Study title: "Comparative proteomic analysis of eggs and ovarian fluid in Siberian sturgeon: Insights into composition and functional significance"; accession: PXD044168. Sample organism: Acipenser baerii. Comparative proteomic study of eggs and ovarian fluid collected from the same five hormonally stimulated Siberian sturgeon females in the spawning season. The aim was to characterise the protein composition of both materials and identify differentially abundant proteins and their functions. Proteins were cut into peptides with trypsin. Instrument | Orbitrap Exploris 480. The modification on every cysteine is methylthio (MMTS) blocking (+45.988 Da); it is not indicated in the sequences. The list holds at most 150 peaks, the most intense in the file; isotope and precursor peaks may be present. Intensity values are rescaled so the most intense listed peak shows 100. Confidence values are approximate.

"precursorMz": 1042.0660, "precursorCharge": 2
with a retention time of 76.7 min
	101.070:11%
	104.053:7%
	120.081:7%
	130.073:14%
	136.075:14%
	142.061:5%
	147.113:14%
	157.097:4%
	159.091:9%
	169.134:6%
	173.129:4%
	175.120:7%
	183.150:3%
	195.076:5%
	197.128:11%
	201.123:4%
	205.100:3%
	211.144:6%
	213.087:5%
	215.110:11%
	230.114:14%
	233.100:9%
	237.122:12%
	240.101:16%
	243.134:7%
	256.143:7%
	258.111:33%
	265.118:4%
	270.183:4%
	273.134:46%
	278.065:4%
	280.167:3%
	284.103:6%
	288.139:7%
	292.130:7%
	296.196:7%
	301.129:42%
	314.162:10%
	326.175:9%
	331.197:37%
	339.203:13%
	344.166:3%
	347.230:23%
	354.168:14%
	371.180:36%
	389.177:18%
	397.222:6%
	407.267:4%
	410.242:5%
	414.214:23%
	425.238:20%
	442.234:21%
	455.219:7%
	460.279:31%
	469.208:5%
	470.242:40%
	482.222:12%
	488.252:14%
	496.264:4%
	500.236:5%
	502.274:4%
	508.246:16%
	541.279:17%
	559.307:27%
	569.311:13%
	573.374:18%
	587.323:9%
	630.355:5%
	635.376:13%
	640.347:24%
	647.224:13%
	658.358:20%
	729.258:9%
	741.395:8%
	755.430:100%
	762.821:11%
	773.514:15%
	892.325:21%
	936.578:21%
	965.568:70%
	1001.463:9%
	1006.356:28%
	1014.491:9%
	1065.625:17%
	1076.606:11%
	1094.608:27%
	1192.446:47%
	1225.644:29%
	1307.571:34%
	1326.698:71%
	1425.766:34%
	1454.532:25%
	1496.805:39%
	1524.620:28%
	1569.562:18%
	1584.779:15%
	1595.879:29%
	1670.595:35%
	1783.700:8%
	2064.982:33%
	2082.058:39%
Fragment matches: y(1) +K 147.113; y(3) +PS 331.197; y(5) +VE 559.307; y(7) +PV 755.430; y(9) +PI 965.568; y(10) +E 1094.608; y(11) +M 1225.644; y(12) +T 1326.698; y(14) +AV 1496.805; y(15) +V 1595.879; b(2) +GV 157.097; b(3) +M 288.139; b(5) +TV 488.252; b(6) +V 587.323; b(7) +A 658.358; b(14) 1425.766; y(4)-H2O 442.234; y(10)-H2O 1076.606; b(4)-H2O 371.180; b(5)-H2O 470.242; b(6)-H2O 569.311; b(7)-H2O 640.347; internal VVA 270.183; internal PVV 296.196; internal PIPV 407.267; internal PVVE 425.238; internal PIPVVE 635.376; Imm-M 104.053
Hits:
1) GVMTVVAVTMEPIPVVEPSK, 0.99
Formula: C93H159N21O28S2
Theoretical neutral mass: 2082.1105 Da
Error: +3.3 ppm
Intensity explained: 42%
Protein match: Zona pellucida AX (ZPAX, A0A1S6PDB2)
Protein positions: 485-504
Measured neutral mass: 2082.117 Da
Residues the ladder does not order: G1-V2, T4-V5, P12-I13, V16-E17, P18-S19